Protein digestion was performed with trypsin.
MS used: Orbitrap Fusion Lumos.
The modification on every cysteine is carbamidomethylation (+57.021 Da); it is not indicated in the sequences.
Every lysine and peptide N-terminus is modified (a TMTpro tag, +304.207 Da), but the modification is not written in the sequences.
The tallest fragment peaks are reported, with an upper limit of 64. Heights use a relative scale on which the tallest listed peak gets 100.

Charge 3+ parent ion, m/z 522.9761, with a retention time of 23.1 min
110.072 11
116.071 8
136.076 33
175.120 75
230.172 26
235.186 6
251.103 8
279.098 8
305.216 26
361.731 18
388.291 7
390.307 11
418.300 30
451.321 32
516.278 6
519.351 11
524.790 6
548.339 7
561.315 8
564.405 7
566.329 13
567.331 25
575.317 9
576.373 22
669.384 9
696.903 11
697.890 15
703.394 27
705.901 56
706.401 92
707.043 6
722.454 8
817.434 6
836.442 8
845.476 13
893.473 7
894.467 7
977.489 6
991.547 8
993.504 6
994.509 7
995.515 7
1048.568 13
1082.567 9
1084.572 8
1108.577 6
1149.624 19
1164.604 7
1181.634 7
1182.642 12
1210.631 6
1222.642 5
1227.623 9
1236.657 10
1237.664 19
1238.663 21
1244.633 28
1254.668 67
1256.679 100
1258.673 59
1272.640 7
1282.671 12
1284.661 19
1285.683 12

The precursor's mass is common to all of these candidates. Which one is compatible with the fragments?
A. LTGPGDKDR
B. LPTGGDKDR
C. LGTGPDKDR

Candidate A: LTGPGDKDR.

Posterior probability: 99%
Labelled peaks: {"y1": 175.120, "whole tag": 305.216, "y3^2+": 361.731, "a1": 390.307, "b1": 418.300, "y7-NH3^2+": 516.278, "b2": 519.351, "y7^2+": 524.790, "y8^2+": 575.317, "b3": 576.373, "b8^2+": 696.903, "y3": 722.454, "b6": 845.476, "y6": 991.547, "y7": 1048.568, "y8": 1149.624}